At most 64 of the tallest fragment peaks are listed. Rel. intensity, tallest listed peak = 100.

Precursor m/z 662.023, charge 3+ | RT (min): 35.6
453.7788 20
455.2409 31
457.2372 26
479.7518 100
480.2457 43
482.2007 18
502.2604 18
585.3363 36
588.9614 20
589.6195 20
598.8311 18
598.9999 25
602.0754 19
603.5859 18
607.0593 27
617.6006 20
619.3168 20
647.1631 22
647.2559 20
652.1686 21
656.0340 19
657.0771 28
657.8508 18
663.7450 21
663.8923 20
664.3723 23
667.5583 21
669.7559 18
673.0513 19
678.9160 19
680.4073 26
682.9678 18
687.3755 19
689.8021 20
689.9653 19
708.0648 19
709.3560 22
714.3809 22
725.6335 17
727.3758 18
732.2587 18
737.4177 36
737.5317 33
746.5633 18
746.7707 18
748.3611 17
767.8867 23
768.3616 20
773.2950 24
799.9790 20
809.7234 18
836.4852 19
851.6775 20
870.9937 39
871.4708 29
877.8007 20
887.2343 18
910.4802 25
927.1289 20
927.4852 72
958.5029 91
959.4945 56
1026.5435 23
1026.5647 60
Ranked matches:
  DEAAARLLSVPFEKHSTL (very likely, 90%)
PTMs: none | Calculated monoisotopic mass: 1983.0425 Da | Explained intensity: 30% | Protein: 6-phosphogluconolactonase (Pgls, Q9CQ60) | Measured neutral mass: 1983.047 Da | Residues the ladder does not order: D1-L7, L8-S9, P11-F12, H15-L18
Fragment annotation:
453.7788 20 ?
455.2409 31 b9-H2O 2+
457.2372 26 y4
479.7518 100 y8 2+
480.2457 43 ?
482.2007 18 ?
502.2604 18 ?
585.3363 36 y5
588.9614 20 ?
589.6195 20 ?
598.8311 18 ?
598.9999 25 ?
602.0754 19 ?
603.5859 18 ?
607.0593 27 ?
617.6006 20 ?
619.3168 20 ?
647.1631 22 ?
647.2559 20 ?
652.1686 21 ?
656.0340 19 ?
657.0771 28 ?
657.8508 18 ?
663.7450 21 ?
663.8923 20 ?
664.3723 23 ?
667.5583 21 ?
669.7559 18 ?
673.0513 19 ?
678.9160 19 ?
680.4073 26 ?
682.9678 18 ?
687.3755 19 ?
689.8021 20 ?
689.9653 19 ?
708.0648 19 ?
709.3560 22 b7-H2O
714.3809 22 y6
725.6335 17 ?
727.3758 18 b7
732.2587 18 ?
737.4177 36 ?
737.5317 33 ?
746.5633 18 ?
746.7707 18 ?
748.3611 17 ?
767.8867 23 ?
768.3616 20 ?
773.2950 24 ?
799.9790 20 ?
809.7234 18 ?
836.4852 19 ?
851.6775 20 ?
870.9937 39 ?
871.4708 29 ?
877.8007 20 ?
887.2343 18 ?
910.4802 25 b9-NH3
927.1289 20 ?
927.4852 72 b9
958.5029 91 y8
959.4945 56 ?
1026.5435 23 ?
1026.5647 60 b10

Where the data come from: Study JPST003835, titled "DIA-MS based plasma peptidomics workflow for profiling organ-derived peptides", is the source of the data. Sample source (organism): Mus musculus. Sample details: material: liver; extract: endogenous peptide extract. No protease was added before measurement. Acquired on timsTOF HT.